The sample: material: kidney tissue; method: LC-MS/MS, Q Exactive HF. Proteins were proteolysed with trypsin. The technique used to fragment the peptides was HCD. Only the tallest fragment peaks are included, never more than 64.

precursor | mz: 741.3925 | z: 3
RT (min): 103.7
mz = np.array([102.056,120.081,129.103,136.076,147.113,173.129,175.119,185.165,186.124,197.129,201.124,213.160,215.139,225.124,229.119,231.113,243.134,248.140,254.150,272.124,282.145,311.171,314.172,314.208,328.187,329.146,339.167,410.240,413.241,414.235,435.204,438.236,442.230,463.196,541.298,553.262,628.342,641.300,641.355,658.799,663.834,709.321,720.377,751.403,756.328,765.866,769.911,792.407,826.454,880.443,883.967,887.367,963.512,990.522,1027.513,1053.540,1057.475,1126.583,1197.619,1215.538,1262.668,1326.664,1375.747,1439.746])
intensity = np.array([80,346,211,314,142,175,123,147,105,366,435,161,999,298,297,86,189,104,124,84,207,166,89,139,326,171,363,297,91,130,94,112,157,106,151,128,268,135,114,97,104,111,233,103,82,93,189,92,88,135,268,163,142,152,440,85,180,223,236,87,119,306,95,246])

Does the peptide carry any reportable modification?
Affirmative: oxidation on M16.

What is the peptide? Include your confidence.
ELGGVDLVIEAVFEEM(+15.99)SLKK [99%]

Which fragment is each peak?
147.113 → y(1)
751.403 → y(6)
880.443 → y(7)
1027.513 → y(8)
1126.583 → y(9)
1197.619 → y(10)
1326.664 → y(11)
663.834 → y(11)²⁺
1439.746 → y(12)
720.377 → y(12)²⁺
769.911 → y(13)²⁺
826.454 → y(14)²⁺
883.967 → y(15)²⁺
990.522 → y(18)²⁺
243.134 → b(2)
129.103 → y(1)-H2O
963.512 → y(8)-CH4SO
1262.668 → y(11)-CH4SO
1375.747 → y(12)-CH4SO
225.124 → b(2)-H2O
282.145 → b(3)-H2O
339.167 → b(4)-H2O
438.236 → b(5)-H2O
553.262 → b(6)-H2O
102.056 → a(1)
215.139 → a(2)
173.129 → int. SL-CO
185.165 → int. LV-CO
201.124 → int. SL
213.160 → int. LV
229.119 → int. DL
272.124 → int. GVD
314.172 → int. IEA
328.187 → int. VDL
329.146 → int. GGVD
413.241 → int. VIEA
120.081 → imm F

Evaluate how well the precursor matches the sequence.
Calculation gives m/z 741.3923, hence an error of +0.2 ppm.

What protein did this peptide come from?
Peroxisomal bifunctional enzyme (EHHADH, Q08426), residues 371 to 390.

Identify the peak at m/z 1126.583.
You are looking at y(9) at m/z 1126.583, which corresponds to the last 9 residues (VFEEMSLKK), charge 1+.